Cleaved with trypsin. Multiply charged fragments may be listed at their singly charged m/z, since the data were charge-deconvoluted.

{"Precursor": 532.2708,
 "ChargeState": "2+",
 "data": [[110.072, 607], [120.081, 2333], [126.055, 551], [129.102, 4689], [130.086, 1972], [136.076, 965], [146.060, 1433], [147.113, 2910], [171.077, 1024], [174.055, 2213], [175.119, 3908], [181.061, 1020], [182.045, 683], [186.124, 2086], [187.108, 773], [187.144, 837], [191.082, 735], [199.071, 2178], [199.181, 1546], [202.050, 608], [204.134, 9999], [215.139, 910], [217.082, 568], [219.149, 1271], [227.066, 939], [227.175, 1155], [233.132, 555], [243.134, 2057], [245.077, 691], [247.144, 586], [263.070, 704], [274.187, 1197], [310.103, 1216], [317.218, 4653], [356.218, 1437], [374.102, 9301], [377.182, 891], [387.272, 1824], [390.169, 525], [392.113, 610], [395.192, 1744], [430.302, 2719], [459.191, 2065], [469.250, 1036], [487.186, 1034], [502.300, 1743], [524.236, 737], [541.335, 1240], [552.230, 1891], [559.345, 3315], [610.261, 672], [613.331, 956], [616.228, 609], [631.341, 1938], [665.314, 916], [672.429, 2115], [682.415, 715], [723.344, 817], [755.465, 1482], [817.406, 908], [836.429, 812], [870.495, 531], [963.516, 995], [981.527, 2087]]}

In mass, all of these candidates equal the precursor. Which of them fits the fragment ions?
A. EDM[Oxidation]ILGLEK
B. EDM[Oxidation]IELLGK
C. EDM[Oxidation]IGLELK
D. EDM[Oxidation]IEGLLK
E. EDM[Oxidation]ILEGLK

The answer is B, EDM[Oxidation]IELLGK. In terms of matched b and y ions, the counts are 5 for A, 8 for B, 5 for C, 6 for D and 6 for E.

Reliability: 0.99
Fragment matches: {"y1 +K": 147.11, "y2 +G": 204.13, "y3 +L": 317.22, "y4 +L": 430.30, "y5 +E": 559.35, "y6 +I": 672.43, "b2 +ED": 245.08, "b3 +M[Oxidation]": 392.11, "y1-H2O": 129.10, "y1-NH3": 130.09, "y2-H2O": 186.12, "y2-NH3": 187.11, "y5-H2O": 541.34, "y7-CH4SO": 755.47, "y8-CH4SO": 870.50, "b2-H2O": 227.07, "b3-H2O": 374.10, "b4-H2O": 487.19, "b5-H2O": 616.23, "a2": 217.08, "int(LL-CO)": 199.18, "int(IE-CO)": 215.14, "int(LL)": 227.18, "int(IE)": 243.13, "int(DM[Oxidation])": 263.07, "int(IEL)": 356.22, "int(M[Oxidation]IE)": 390.17}